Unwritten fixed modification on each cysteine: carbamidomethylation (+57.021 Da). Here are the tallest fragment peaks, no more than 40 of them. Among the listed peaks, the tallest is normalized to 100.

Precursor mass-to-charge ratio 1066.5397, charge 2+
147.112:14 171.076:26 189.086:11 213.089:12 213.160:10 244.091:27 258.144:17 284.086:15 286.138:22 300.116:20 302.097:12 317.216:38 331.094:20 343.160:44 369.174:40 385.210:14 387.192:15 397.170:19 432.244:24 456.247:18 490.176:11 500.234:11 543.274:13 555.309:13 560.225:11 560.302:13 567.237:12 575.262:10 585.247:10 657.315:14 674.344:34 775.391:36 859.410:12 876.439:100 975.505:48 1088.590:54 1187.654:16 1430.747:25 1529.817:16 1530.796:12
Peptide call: STEN[Deamidated]GIVDQVLVTTNQDGLK
How sure: 98%
Molecular formula: C89H150N24O36 | Calculated monoisotopic mass: 2131.0645 Da | Error: +0.2 ppm | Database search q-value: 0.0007 | From protein: DNA-directed RNA polymerase II subunit RPB2 (RPB2, P08518) | Residues: 943-962 | Observed mass: 2131.065 Da | Stretches of unproven order: S1-T2, E3-G5, D8-Q9, G18-L19
What each peak is: {"147.11": "y1+", "171.08": "b2-H2O+", "189.09": "b2+", "213.16": "internal IV", "244.09": "internal DQ", "284.09": "internal EN[Deamidated]G-H2O", "286.14": "internal N[Deamidated]GI", "300.12": "b3-H2O+", "302.10": "internal EN[Deamidated]G", "317.22": "y3+", "343.16": "internal VDQ", "432.24": "y4+", "456.25": "internal IVDQ", "490.18": "b5+", "543.27": "y5-NH3+", "560.30": "y5+", "585.25": "b6-H2O+", "657.32": "y6-NH3+", "674.34": "y6+", "775.39": "y7+", "859.41": "y8-NH3+", "876.44": "y8+", "975.51": "y9+", "1088.59": "y10+", "1187.65": "y11+", "1430.75": "y13+", "1529.82": "y14+"}

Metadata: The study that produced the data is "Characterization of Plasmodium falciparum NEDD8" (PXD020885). This one is from Saccharomyces cerevisiae. Experimental condition: strain: BY4741; material: anti-HA immunoprecipitate of cell lysate; genotype: rub1 deletion expressing HA-tagged P. falciparum NEDD8; treatment: anti-HA immunoprecipitation; medium: YPD; extract: in-gel tryptic digest. The digesting enzyme was trypsin. Instrument and fragmentation method: Q Exactive HF, HCD.